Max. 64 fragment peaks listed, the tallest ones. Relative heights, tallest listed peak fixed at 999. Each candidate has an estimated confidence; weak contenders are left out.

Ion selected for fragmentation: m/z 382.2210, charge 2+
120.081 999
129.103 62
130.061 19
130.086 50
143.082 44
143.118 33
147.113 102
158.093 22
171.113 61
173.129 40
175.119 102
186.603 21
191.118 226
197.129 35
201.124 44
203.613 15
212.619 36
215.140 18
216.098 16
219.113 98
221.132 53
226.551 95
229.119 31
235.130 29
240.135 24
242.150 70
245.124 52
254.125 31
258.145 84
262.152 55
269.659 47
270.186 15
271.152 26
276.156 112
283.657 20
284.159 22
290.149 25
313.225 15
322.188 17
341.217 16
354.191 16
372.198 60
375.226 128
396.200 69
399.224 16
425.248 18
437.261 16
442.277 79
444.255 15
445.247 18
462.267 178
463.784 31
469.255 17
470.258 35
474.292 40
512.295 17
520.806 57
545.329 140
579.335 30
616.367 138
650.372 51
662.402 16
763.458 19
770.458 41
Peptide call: FAAVVEK
Posterior probability: 99%
Chemical formula: C36H58N8O10
Backbone bonds with an ion: 6 of 6
Protein match: Dipeptidyl peptidase 3 (FOMPIDRAFT_1021141, S8ELQ5)
Position in protein: 127-133
Precursor neutral mass: 762.427 Da
Order not shown by the fragments: none
Annotation:
- Imm-F, 120.081
- y1-H2O+, 129.103
- y1-NH3+, 130.086
- internal AA, 143.082
- internal AV-CO, 143.118
- y1+, 147.113
- internal AV, 171.113
- a2+, 191.118
- internal VE-CO, 201.124
- b2+, 219.113
- internal VE, 229.119
- internal AAV, 242.150
- y2-H2O+, 258.145
- a3+, 262.152
- y2+, 276.156
- b3+, 290.149
- internal AAVV, 341.217
- y3+, 375.226
- internal AVVE, 399.224
- y4+, 474.292
- y5+, 545.329
- y6+, 616.367

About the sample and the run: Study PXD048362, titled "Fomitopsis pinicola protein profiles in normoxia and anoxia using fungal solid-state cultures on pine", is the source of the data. The analysed material came from Fomitopsis pinicola. The proteins were cleaved with trypsin. Spectra from Orbitrap Exploris 480.